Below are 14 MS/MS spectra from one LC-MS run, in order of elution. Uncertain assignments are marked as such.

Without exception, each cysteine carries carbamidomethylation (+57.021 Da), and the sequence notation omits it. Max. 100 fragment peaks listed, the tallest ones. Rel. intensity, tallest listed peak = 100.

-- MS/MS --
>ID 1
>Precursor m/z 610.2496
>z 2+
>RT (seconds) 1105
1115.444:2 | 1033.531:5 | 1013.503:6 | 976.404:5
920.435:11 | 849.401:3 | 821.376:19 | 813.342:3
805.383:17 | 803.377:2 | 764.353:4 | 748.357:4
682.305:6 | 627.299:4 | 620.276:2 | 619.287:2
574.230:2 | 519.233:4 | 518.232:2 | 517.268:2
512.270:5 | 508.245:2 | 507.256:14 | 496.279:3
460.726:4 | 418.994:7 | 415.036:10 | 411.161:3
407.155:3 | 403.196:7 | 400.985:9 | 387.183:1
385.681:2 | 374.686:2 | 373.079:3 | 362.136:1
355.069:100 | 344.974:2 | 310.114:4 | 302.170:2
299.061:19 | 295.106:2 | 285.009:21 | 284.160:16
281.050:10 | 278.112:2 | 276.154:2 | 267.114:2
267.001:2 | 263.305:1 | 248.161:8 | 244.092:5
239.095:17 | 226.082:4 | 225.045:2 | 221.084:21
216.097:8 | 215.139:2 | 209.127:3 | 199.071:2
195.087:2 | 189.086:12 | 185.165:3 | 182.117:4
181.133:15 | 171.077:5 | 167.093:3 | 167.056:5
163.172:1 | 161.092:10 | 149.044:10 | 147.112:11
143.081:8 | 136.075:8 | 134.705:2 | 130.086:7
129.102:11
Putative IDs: {"NEYMYNEEK": "90%"}
PTMs: none
Precursor mass error: -1.4 ppm
Cleavages seen: 6 of 8
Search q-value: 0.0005
Neutral mass: 1218.485 Da
Peak identities: [(147.112, "y1"), (129.102, "y1-H2O"), (136.075, "Y immonium"), (216.097, "a2"), (130.086, "y1-NH3"), (682.305, "y5"), (244.092, "b2"), (976.404, "y7"), (226.082, "b2-H2O"), (519.233, "y4"), (813.342, "y6"), (407.155, "b3"), (276.154, "y2"), (387.183, "y3-H2O")]

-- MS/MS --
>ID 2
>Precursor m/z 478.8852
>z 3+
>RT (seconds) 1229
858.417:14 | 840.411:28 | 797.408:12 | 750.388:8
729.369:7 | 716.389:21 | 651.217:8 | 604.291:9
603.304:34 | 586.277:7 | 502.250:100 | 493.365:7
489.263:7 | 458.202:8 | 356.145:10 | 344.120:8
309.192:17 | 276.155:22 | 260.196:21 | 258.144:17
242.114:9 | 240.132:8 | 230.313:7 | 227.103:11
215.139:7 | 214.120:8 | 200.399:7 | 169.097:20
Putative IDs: {"NNSHMTFNNDIK": "90%"}
PTMs: none
Precursor mass error: -1.4 ppm
Cleavages seen: 5 of 11
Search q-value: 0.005
Neutral mass: 1433.634 Da
Peak identities: [(603.304, "y5"), (260.196, "y2"), (227.103, "b4++"), (344.120, "internal-NND"), (750.388, "y6"), (489.263, "y4"), (586.277, "y5-NH3")]

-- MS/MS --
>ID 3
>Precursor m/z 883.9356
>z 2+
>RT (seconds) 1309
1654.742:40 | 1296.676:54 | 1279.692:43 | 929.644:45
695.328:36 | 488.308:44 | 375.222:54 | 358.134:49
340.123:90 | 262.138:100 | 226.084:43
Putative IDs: {"ENNLNNENTHVIIDK": "90%"}
PTMs: none
Precursor mass error: -1.6 ppm
Cleavages seen: 4 of 14
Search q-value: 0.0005
Neutral mass: 1765.857 Da
Peak identities: [(262.138, "y2"), (340.123, "b3-H2O"), (375.222, "y3"), (358.134, "b3"), (488.308, "y4"), (226.084, "b2-H2O")]

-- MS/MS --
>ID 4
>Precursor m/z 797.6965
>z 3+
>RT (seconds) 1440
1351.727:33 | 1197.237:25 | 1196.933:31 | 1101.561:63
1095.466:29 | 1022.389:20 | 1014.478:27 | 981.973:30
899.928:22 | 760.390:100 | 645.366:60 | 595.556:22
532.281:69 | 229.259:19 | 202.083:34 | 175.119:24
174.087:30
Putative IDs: {"NSYNNNM(ox)GEHINNIDITAGQR": "90%"}
PTMs: oxidation on M7
Precursor mass error: +0.3 ppm
Cleavages seen: 8 of 20
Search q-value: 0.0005
Neutral mass: 2390.068 Da
Peak identities: [(760.390, "y7"), (532.281, "y5"), (1101.561, "y10"), (645.366, "y6"), (202.083, "b2"), (1351.727, "y12"), (174.087, "a2"), (175.119, "y1"), (899.928, "y16++")]

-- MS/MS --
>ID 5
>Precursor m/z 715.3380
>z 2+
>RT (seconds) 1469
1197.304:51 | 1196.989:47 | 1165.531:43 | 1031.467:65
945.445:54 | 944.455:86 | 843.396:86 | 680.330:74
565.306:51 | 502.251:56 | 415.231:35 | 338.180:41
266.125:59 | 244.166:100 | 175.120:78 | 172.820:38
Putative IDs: {"GINNSTYDNIYR": "99%"}
PTMs: none
Precursor mass error: -1.3 ppm
Cleavages seen: 7 of 11
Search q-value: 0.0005
Neutral mass: 1428.661 Da
Peak identities: [(944.455, "y7"), (843.396, "y6"), (175.120, "y1"), (680.330, "y5"), (1031.467, "y8"), (945.445, "y7 iso1"), (565.306, "y4"), (338.180, "y2")]

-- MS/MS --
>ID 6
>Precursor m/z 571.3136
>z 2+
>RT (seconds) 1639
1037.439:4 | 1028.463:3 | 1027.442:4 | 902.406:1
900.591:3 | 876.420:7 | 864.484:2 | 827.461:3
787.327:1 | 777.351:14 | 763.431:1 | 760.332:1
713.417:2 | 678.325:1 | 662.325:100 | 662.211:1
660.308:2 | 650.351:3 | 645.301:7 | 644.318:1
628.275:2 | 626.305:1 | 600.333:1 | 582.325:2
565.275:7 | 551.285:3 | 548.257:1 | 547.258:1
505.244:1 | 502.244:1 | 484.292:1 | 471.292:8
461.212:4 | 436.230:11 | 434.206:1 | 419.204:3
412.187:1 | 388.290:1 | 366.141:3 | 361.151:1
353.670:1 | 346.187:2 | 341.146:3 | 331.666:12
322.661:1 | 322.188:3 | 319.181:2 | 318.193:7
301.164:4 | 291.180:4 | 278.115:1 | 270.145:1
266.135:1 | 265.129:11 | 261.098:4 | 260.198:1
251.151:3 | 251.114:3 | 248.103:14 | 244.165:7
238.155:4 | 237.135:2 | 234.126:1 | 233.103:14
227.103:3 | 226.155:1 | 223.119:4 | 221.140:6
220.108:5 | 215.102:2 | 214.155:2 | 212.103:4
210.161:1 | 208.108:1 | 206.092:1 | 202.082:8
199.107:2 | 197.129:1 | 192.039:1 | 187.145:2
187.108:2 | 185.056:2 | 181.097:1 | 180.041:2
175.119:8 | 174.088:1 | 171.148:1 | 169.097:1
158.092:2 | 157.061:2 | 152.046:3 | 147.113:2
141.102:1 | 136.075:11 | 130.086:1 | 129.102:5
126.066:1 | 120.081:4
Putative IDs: {"SNLNLEPNIK": "90%"}
PTMs: none
Precursor mass error: -1.1 ppm
Cleavages seen: 7 of 9
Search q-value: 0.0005
Neutral mass: 1140.613 Da
Peak identities: [(471.292, "y4"), (202.082, "b2"), (129.102, "y1-H2O"), (827.461, "y7"), (147.113, "y1"), (713.417, "y6"), (185.056, "b2-NH3"), (582.325, "y5-H2O"), (174.088, "a2"), (412.187, "b4-NH3"), (130.086, "y1-NH3"), (600.333, "y5"), (260.198, "y2")]

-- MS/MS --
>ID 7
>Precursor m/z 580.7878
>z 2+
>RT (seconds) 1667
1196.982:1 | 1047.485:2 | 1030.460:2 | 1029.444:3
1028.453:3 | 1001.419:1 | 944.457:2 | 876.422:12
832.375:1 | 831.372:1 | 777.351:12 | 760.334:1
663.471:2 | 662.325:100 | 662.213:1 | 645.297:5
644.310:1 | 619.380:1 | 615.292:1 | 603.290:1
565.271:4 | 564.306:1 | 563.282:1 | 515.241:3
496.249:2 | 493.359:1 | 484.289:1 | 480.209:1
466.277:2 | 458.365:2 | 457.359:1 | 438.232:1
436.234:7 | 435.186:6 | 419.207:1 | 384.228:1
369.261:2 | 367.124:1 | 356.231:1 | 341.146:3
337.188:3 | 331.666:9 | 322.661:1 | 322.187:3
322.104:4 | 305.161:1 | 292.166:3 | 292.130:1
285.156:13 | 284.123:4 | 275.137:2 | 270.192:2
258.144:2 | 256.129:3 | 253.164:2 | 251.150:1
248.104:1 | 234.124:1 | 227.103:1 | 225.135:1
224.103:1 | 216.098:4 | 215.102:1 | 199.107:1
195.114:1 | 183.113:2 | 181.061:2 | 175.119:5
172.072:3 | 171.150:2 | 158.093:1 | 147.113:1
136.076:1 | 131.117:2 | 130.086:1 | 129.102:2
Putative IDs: {"INGVDQCNLK": "50%", "LNGVDQCNLK": "50%"}
The sequence fits with Ile and with Leu.
Neutral mass: 1159.561 Da
Peak identities (best match): [(662.325, "y5"), (285.156, "b3"), (777.351, "y6"), (876.422, "y7"), (331.666, "y5++"), (645.297, "y5-NH3"), (172.072, "internal-NG"), (515.241, "y9-H2O++"), (1047.485, "y9"), (129.102, "y1-H2O"), (1030.460, "y9-NH3"), (215.102, "internal-VD"), (356.231, "y3-H2O"), (760.334, "y6-NH3"), (147.113, "y1"), (130.086, "y1-NH3"), (384.228, "b4")]

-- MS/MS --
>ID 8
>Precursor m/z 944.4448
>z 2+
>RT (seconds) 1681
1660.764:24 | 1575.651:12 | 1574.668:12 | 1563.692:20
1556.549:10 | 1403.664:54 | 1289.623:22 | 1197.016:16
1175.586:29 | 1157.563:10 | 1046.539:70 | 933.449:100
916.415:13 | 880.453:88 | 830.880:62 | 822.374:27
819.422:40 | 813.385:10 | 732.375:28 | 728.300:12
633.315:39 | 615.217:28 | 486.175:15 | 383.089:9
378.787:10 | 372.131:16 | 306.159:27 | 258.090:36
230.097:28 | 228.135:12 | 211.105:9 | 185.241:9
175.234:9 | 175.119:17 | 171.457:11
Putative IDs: {"LNPCNNEINSVNNVMR": "99%"}
PTMs: only the fixed ones
Precursor mass error: +1.2 ppm
Cleavages seen: 12 of 15
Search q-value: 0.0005
Neutral mass: 1886.875 Da
Peak identities: [(933.449, "y8"), (1046.539, "y9"), (830.880, "y14++"), (1403.664, "y12"), (819.422, "y7"), (633.315, "y5"), (258.090, "internal-PC"), (1175.586, "y10"), (615.217, "internal-PCNNE"), (230.097, "internal-PC-CO"), (732.375, "y6"), (822.374, "y14-NH3++"), (306.159, "y2"), (1660.764, "y14"), (1289.623, "y11"), (1563.692, "y13"), (175.119, "y1"), (372.131, "internal-NPC"), (486.175, "internal-NPCN"), (916.415, "y8-NH3"), (228.135, "b2"), (728.300, "internal-PCNNEI"), (1157.563, "y10-H2O"), (211.105, "b2-NH3")]

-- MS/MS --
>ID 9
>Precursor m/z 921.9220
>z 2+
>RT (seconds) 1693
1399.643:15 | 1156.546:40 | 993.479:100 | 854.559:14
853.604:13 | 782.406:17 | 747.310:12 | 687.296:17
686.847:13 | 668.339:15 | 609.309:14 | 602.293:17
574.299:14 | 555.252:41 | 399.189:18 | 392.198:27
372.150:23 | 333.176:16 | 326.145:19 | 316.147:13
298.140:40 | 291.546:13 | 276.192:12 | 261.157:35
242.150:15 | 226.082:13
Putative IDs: {"DSIQNEYPNNLYMNK": "99%"}
PTMs: none
Precursor mass error: +2.2 ppm
Cleavages seen: 9 of 14
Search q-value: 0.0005
Neutral mass: 1841.829 Da
Peak identities: [(993.479, "y8"), (555.252, "y4"), (298.140, "b3-H2O"), (1156.546, "y9"), (261.157, "y2"), (392.198, "y3"), (372.150, "internal-QNE"), (326.145, "internal-PNN"), (602.293, "internal-PNNLY"), (687.296, "b6"), (782.406, "y6"), (668.339, "y5"), (242.150, "internal-IQ"), (1399.643, "y11"), (316.147, "b3")]

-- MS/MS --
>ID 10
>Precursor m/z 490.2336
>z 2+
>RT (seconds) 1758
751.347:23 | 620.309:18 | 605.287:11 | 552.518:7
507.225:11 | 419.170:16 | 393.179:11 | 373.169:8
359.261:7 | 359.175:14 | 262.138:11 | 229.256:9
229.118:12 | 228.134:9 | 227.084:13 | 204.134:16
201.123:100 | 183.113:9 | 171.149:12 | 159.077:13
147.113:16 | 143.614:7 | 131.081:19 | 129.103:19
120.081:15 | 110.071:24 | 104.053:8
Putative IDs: {"DIMLNMDK": "99%"}
PTMs: none
Precursor mass error: +1.2 ppm
Cleavages seen: 6 of 7
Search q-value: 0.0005
Neutral mass: 978.453 Da
Peak identities: [(201.123, "a2"), (751.347, "y6"), (129.103, "y1-H2O"), (620.309, "y5"), (147.113, "y1"), (359.175, "internal-MLN"), (229.118, "b2"), (507.225, "y4"), (262.138, "y2"), (393.179, "y3"), (228.134, "internal-LN"), (104.053, "M immonium")]

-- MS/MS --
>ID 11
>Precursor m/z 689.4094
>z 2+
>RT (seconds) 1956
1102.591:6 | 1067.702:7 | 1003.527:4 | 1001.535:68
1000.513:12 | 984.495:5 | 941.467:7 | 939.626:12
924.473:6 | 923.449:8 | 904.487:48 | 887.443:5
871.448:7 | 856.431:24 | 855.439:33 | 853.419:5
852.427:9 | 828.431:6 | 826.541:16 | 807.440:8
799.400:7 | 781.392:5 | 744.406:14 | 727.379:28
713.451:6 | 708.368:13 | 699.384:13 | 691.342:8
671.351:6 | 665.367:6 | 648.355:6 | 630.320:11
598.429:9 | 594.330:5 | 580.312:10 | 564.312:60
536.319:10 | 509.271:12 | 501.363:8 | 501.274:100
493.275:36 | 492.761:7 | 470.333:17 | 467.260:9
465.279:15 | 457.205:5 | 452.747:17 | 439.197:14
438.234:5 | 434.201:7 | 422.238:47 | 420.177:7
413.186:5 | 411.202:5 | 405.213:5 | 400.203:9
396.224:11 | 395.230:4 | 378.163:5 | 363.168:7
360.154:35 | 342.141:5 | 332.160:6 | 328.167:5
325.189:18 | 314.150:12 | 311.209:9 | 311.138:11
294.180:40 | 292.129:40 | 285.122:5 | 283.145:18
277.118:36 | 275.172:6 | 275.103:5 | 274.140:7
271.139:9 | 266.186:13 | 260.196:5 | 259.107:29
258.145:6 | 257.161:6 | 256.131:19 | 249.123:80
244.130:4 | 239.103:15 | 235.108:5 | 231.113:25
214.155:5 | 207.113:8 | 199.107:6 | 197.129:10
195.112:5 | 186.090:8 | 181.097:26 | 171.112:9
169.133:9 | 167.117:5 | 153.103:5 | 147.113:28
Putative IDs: {"FYQIIDKPIIK": "90%"}
PTMs: none
Precursor mass error: -1.8 ppm
Cleavages seen: 8 of 10
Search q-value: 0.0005
Neutral mass: 1376.804 Da
Peak identities: [(147.113, "y1"), (283.145, "a2"), (470.333, "y4"), (826.541, "y7"), (439.197, "b3"), (939.626, "y8"), (311.138, "b2"), (598.429, "y5"), (713.451, "y6"), (665.367, "b5"), (411.202, "a3"), (260.196, "y2")]
Looks chimeric with: EFTPPVQAAYQK, charge 2, m/z 689.85; its peaks: y2 275.172, b2 277.118, b3 378.163, y3 438.234, y4 509.271, y5 580.312, y6 708.368, b7 799.400, y7 807.440, y8 904.487, b9 941.467, y9 1001.535, y10 1102.591

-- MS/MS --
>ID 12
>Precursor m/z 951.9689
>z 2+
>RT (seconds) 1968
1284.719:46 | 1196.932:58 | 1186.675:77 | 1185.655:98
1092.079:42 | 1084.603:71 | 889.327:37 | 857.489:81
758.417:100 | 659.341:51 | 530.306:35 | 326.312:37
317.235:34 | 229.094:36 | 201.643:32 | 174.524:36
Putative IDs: {"NNNM(ox)EVTNLVVENIQR": "99%"}
PTMs: oxidation on M4
Precursor mass error: -1.7 ppm
Cleavages seen: 8 of 15
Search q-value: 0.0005
Neutral mass: 1901.923 Da
Peak identities: [(758.417, "y6"), (1185.655, "y10"), (857.489, "y7"), (1186.675, "y10 iso1"), (1084.603, "y9"), (659.341, "y5"), (1284.719, "y11"), (229.094, "b2"), (530.306, "y4")]

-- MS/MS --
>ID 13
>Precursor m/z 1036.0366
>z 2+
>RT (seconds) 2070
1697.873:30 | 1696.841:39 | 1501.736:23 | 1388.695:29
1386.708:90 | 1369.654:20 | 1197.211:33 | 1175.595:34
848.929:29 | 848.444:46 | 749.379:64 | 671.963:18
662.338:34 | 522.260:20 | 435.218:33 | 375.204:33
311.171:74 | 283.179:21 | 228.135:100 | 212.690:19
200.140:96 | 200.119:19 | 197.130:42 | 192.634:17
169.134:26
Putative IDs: {"NIFPVNPNNNVVSNINSSK": "90%"}
PTMs: none
Precursor mass error: +4.5 ppm
Cleavages seen: 8 of 18
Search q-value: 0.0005
Neutral mass: 2070.059 Da
Peak identities: [(228.135, "b2"), (200.140, "a2"), (1386.708, "y13"), (311.171, "internal-PVN"), (749.379, "y7"), (848.444, "y8"), (197.130, "internal-PV"), (1696.841, "y16"), (662.338, "y6"), (1175.595, "y11"), (375.204, "b3"), (435.218, "y4"), (848.929, "y16++"), (169.134, "internal-PV-CO"), (1369.654, "y13-NH3"), (522.260, "y10-H2O++")]

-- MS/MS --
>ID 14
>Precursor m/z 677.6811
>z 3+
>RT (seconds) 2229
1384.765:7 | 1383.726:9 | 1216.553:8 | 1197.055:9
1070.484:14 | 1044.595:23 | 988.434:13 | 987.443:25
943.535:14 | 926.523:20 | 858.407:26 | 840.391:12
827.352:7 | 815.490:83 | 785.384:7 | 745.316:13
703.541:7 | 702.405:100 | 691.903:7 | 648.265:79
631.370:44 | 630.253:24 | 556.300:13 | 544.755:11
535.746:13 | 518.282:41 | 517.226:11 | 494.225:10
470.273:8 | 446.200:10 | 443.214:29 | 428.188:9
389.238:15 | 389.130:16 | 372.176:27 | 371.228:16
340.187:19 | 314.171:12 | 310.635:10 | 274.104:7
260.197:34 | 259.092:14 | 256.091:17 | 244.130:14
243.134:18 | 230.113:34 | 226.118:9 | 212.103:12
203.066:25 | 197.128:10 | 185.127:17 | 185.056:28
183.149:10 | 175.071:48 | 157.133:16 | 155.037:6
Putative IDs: {"DSADKMPLETQLAIEEIK": "70%", "DSADKMPLETQLALEEIK": "30%"}
The sequence fits with Ile and with Leu.
Neutral mass: 2030.021 Da
Peak identities (best match): [(702.405, "y6"), (815.490, "y7"), (648.265, "b6"), (175.071, "a2"), (631.370, "y5"), (518.282, "y4"), (230.113, "internal-TQ"), (260.197, "y2"), (443.214, "internal-AIEE"), (185.056, "b2-H2O"), (372.176, "internal-IEE"), (858.407, "b8"), (203.066, "b2"), (987.443, "b9"), (630.253, "b6-H2O"), (1044.595, "y9"), (926.523, "y8-NH3"), (340.187, "internal-PLE"), (243.134, "internal-LE"), (185.127, "internal-LA"), (256.091, "b3-H2O"), (389.130, "b4"), (157.133, "internal-LA-CO"), (371.228, "y3-H2O"), (389.238, "y3"), (244.130, "internal-DK"), (259.092, "internal-EE"), (1070.484, "b10-H2O"), (943.535, "y8"), (745.316, "b7"), (988.434, "b9 iso1"), (535.746, "b10-H2O++"), (840.391, "b8-H2O"), (314.171, "internal-AIE"), (212.103, "internal-TQ-H2O"), (517.226, "b5"), (544.755, "b10++"), (494.225, "b9++"), (446.200, "internal-ADKM"), (1216.553, "b11"), (470.273, "internal-KMPL"), (274.104, "b3")]

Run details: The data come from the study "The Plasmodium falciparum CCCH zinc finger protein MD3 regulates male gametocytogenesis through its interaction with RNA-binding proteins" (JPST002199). Experimental condition: organism: Plasmodium falciparum. Digestion enzyme: trypsin. MS/MS fragmentation: HCD.